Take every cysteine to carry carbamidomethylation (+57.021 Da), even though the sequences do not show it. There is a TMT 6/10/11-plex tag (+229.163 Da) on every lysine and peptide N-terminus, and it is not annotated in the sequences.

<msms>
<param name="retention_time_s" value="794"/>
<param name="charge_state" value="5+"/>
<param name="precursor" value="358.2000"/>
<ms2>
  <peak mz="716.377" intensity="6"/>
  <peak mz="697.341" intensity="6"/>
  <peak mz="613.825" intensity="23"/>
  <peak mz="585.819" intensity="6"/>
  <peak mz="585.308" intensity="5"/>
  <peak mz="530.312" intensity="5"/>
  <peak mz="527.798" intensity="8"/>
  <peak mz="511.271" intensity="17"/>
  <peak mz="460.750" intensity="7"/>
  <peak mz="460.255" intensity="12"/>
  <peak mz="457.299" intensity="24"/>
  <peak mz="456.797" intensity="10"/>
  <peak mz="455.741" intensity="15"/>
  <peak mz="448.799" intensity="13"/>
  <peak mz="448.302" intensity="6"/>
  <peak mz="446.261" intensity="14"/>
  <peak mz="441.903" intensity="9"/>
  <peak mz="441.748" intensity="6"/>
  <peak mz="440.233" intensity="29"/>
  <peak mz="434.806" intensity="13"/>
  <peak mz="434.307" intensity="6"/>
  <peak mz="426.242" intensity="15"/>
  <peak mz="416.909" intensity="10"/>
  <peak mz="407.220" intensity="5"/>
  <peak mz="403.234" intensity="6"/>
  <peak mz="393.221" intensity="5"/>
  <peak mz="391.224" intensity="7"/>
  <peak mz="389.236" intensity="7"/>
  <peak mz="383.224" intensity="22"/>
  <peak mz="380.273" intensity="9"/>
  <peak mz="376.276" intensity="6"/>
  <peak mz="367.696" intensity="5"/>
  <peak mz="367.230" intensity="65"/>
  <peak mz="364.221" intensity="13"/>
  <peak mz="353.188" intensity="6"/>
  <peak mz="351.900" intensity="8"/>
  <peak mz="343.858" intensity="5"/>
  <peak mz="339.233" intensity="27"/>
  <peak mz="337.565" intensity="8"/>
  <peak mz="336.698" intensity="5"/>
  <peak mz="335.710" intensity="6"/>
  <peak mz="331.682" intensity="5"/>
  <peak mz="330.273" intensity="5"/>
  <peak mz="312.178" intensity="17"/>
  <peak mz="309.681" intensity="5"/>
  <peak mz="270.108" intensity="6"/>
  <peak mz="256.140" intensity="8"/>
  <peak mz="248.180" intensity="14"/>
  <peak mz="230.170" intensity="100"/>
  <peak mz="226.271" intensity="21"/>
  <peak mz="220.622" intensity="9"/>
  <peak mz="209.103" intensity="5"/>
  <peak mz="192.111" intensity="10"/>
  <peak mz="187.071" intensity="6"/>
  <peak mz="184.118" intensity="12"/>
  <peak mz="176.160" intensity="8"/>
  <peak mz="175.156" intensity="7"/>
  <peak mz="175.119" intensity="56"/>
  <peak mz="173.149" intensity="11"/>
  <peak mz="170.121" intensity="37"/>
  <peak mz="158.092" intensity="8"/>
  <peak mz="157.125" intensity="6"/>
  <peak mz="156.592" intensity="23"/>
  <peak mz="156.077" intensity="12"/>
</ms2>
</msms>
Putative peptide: HPPGDKGEAGAHR
Chance of being right: 99%
Modified residues: only the fixed ones
Monoisotopic mass: 1785.9640 Da
Protein match: CBP80/20-dependent translation initiation factor (CTIF, O43310)
Position in protein: 257-269
Protein's organism: Homo sapiens
Order not shown by the fragments: none
Assignments: y1+ = 175.119, y2+ = 312.178, y2++ = 156.592, y3++ = 192.111, y4+ = 440.233, y4++ = 220.622, y5+ = 511.271, y5++ = 256.140, y7+ = 697.341, y8++ = 527.798, y9++ = 585.308, y10++ = 613.825, y11+++ = 441.903, b1+ = 367.230, b1++ = 184.118, b4++ = 309.681, b6+++ = 364.221, b7+++ = 383.224, b8+++ = 426.242, y1-NH3+ = 158.092, a1+ = 339.233, internal GE = 187.071, internal AH = 209.103, internal PGD = 270.108, internal GDK = 530.312, tag ion = 230.170

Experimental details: The sample analysed here came from Homo sapiens. Sample details: strain: SaOS-2; material: osteosarcoma cells; tmt mix: MST4 overexpression and empty vector control, three replicates each. Proteolysis: trypsin. Spectra were acquired by HCD fragmentation; the instrument was Orbitrap Fusion.